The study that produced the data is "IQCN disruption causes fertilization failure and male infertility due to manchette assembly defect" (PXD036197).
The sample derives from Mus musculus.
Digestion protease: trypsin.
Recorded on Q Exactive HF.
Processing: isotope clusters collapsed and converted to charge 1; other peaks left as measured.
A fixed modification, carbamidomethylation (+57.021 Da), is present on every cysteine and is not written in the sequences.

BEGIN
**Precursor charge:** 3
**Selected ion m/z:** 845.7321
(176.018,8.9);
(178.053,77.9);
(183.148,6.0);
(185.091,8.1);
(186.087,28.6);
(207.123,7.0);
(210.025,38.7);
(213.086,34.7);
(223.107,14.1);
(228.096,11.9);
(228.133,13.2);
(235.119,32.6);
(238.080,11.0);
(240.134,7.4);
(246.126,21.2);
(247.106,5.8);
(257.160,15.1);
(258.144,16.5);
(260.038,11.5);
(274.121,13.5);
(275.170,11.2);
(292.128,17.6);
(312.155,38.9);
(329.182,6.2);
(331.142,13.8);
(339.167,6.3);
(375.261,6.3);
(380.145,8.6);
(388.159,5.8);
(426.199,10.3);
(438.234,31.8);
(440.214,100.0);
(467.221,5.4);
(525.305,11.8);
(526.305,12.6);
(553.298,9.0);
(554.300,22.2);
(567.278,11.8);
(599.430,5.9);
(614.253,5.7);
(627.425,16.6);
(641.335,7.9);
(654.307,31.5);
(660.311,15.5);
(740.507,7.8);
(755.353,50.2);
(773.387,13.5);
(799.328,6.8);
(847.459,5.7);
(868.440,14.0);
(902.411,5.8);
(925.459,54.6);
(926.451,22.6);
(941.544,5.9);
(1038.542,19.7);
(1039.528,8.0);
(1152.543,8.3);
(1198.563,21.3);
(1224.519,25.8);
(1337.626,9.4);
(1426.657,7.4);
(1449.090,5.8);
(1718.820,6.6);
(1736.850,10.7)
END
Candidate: GQSYEPHPDVNICLGLTSEYQK
Est. probability: 0.99
PTMs: only the fixed ones; Error: -0.1 ppm; Backbone bonds with an ion: 12 of 21; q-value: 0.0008; Organism: Mus musculus; Stretches of unproven order: G1-Q2, S3-H7, P8-N11, Q21-K22
Explained peaks: y8 (925.459), y6 (755.353), internal PDV (312.155), y3 (438.234), y5 (654.307), b2 (186.087), b11 (1224.519), y10 (1198.563), y9 (1038.542), y2-NH3 (258.144), b12-H2O++ (660.311), y2-H2O (257.160), y7 (868.440), internal CLG (331.142), y4 (567.278), y2 (275.170), y15 (1736.850), internal PDVN (426.199), b12 (1337.626), internal SYE (380.145), b7 (799.328), y15-H2O (1718.820)